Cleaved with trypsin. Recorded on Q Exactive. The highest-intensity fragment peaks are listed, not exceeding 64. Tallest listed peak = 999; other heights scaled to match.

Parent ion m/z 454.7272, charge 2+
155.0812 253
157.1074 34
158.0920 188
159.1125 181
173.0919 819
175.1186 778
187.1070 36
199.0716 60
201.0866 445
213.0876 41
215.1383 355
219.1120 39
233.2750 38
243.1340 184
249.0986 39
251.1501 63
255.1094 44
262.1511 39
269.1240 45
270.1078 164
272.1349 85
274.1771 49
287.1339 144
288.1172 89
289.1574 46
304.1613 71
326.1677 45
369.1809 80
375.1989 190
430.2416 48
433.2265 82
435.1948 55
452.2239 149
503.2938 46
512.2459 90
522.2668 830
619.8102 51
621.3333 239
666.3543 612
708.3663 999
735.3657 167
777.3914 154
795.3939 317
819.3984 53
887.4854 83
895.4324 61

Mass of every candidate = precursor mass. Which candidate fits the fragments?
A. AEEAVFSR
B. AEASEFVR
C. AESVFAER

C, that is, AESVFAER. The counts of b and y ions that match are 4 for A, 3 for B and 8 for C.

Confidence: almost certain
Explained peaks:
157.1074 y(1)-H2O
158.0920 y(1)-NH3
159.1125 internal SV-CO
173.0919 a(2)
175.1186 y(1)
187.1070 internal SV
201.0866 b(2)
219.1120 internal FA
270.1078 b(3)-H2O
287.1339 y(2)-NH3
288.1172 b(3)
304.1613 y(2)
375.1989 y(3)
522.2668 y(4)
621.3333 y(5)
708.3663 y(6)
819.3984 y(7)-H2O